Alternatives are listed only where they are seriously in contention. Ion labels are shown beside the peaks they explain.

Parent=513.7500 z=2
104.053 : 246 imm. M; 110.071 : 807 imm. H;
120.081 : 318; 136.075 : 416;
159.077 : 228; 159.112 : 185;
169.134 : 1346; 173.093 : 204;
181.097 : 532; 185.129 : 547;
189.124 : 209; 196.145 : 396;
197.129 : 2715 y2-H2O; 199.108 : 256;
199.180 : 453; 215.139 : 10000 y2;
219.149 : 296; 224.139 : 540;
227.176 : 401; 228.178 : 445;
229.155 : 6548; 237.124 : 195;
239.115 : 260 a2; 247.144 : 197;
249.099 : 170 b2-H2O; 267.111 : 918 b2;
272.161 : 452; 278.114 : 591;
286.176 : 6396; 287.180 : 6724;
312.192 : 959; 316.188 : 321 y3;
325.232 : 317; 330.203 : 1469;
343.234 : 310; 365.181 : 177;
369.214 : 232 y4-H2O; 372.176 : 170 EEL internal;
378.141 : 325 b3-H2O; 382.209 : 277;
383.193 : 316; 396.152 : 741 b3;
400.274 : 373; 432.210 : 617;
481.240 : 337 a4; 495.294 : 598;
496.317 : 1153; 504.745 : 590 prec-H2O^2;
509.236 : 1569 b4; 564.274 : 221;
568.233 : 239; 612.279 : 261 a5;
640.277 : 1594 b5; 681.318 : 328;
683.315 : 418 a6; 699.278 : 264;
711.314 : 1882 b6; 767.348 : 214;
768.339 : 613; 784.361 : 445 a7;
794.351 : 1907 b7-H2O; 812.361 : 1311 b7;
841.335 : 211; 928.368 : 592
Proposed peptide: HEELMATPV (secure)
Mass error: +0.3 ppm | Bonds covered: 6 of 8 | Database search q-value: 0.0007 | Observed mass: 1025.485 Da | Peptide ends: one end was not made by the enzyme | Residues whose order the peaks leave open: H1-E2, P8-V9

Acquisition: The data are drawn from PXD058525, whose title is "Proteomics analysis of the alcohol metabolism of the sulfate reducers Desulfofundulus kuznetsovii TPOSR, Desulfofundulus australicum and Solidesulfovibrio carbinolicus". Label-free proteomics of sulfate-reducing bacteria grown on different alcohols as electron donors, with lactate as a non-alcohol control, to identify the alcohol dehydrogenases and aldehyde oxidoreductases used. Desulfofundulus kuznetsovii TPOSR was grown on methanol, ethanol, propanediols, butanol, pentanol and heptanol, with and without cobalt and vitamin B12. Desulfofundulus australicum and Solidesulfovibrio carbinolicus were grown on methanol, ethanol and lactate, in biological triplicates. Experimental condition: organism: Desulfofundulus kuznetsovii; strain: TPOSR; material: cells; genotype: wild type; treatment: electron donor: butanol; dose: 5 mM; medium: sulfate basal medium with cobalt and vitamin B12; time: mid-exponential phase; setting: 55 °C. Cleavage enzyme: trypsin. MS/MS on Orbitrap Exploris 480, fragmentation by HCD.